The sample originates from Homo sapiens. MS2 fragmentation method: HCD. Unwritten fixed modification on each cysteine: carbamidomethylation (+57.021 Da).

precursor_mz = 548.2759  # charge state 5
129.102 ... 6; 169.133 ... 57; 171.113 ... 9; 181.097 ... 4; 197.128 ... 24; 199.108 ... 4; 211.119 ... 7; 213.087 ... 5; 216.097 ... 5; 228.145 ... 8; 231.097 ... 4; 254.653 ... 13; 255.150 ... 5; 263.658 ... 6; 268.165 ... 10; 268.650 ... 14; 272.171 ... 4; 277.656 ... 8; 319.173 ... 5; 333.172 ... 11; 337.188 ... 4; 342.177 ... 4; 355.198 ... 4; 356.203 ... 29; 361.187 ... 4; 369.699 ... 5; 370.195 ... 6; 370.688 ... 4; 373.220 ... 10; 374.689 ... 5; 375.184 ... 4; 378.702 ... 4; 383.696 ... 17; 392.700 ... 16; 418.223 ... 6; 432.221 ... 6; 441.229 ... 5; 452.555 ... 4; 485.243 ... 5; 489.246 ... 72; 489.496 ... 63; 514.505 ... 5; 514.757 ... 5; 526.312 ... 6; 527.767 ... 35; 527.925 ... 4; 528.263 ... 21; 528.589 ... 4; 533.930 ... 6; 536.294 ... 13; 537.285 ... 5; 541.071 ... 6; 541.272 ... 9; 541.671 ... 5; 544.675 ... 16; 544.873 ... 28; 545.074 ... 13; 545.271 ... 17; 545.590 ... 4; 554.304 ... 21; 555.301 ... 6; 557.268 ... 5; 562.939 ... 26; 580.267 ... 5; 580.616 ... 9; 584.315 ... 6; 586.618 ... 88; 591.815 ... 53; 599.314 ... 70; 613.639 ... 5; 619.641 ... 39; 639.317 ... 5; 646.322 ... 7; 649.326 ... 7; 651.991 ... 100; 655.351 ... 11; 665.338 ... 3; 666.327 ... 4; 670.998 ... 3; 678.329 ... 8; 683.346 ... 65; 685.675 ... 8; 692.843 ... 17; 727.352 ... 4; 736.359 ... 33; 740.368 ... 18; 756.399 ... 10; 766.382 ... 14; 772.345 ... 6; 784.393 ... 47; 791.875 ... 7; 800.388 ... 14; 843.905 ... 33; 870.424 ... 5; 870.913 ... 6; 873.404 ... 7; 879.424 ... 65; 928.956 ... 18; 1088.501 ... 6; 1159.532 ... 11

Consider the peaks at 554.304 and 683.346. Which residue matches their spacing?
The gap amounts to 129.042; the matching residue is glutamate (E) at residue mass 129.043.

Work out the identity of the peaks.
272.171: y2, 373.220: y3, 599.314: y5, 527.767: y9++, 591.815: y10++, 649.326: y11++, 692.843: y12++, 736.359: y13++, 800.388: y14++, 533.930: y14+++, 843.905: y15++, 562.939: y15+++, 879.424: y16++, 586.618: y16+++, 928.956: y17++, 619.641: y17+++, 651.991: y18+++, 685.675: y19+++, 228.145: b2, 356.203: b3, 554.304: b5, 277.656: b5++, 683.346: b6, 342.177: b6++, 784.393: b7, 392.700: b7++, 441.229: b8++, 727.352: y13-H2O++, 791.875: y14-NH3++, 870.424: y16-H2O++, 870.913: y16-NH3++, 211.119: b2-NH3, 536.294: b5-H2O, 268.650: b5-H2O++, 665.338: b6-H2O, 333.172: b6-H2O++, 766.382: b7-H2O, 383.696: b7-H2O++, 432.221: b8-H2O++, 526.312: a5, 655.351: a6, 756.399: a7, 544.675: precursor-H2O^5, 544.873: precursor-NH3^5, 169.133: int. PV-CO, 171.113: int. VA, 181.097: int. PT-H2O, 197.128: int. PV, 199.108: int. PT, 213.087: int. DP, 216.097: int. SQ, 231.097: int. TE, 268.165: int. PVA, 355.198: int. PVAS, 545.074: precursor-NH3^5 13C, 545.271: precursor-NH3^5 13C2

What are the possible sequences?
1. ARQPTETPVASQSSDKPSRDPETPR, near certain

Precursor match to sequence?
A theoretical m/z of 548.2758 puts the error at +0.2 ppm.